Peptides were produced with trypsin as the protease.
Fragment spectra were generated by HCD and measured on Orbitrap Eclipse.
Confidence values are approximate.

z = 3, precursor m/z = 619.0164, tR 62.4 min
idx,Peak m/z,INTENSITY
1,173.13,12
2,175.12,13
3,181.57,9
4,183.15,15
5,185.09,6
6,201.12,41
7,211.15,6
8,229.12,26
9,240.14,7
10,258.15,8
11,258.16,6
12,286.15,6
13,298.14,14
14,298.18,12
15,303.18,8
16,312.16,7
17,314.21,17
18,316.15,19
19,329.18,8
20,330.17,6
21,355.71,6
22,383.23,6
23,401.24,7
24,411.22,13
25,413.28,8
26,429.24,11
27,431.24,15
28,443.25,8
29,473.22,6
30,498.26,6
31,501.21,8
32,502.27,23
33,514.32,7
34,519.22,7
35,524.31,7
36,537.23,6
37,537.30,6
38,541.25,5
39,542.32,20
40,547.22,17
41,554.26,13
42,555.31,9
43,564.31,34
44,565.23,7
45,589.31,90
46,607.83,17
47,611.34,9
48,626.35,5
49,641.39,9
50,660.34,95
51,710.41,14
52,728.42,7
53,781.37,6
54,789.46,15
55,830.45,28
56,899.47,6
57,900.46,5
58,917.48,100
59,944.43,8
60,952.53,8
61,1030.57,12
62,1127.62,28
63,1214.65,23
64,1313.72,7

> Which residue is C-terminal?
R, arginine.

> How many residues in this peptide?
A total of 17 residues.

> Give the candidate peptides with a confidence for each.
VESLLVSPISK(ac)ASAQQR
Certainty: 99%

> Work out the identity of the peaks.
175.12 y1
303.18 y2
431.24 y3
502.27 y4
589.31 y5
660.34 y6
830.45 y7
917.48 y8
1030.57 y9
1127.62 y10
564.31 y10^2
1214.65 y11
607.83 y11^2
1313.72 y12
229.12 b2
316.15 b3
429.24 b4
542.32 b5
641.39 b6
728.42 b7
286.15 y2-17
899.47 y8-18
900.46 y8-17
555.31 y10-18^2
298.14 b3-18
411.22 b4-18
524.31 b5-18
710.41 b7-18
201.12 a2
401.24 a4
514.32 a5
183.15 int. PI-28
185.09 int. SP
211.15 int. PI
240.14 int. SK(ac)-18
258.15 int. SK(ac)
298.18 int. SPI
312.16 int. ESL-18
314.21 int. SLL
329.18 int. SK(ac)A
330.17 int. ESL
413.28 int. SLLV
443.25 int. ESLL
626.35 int. PISK(ac)AS

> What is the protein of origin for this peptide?
Pre-mRNA-splicing factor ATP-dependent RNA helicase PRP43 (PRP43, P53131), residues 408 to 424.

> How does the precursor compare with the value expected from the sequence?
Against the calculated m/z of 619.0143, the error is +3.4 ppm.

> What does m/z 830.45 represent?
The m/z 830.45 peak is y7, meaning the last 7 residues (KASAQQR), charge 1+.

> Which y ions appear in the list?
y1, y2, y3, y4, y5, y6, y7, y8, y9, y10, y11 and y12.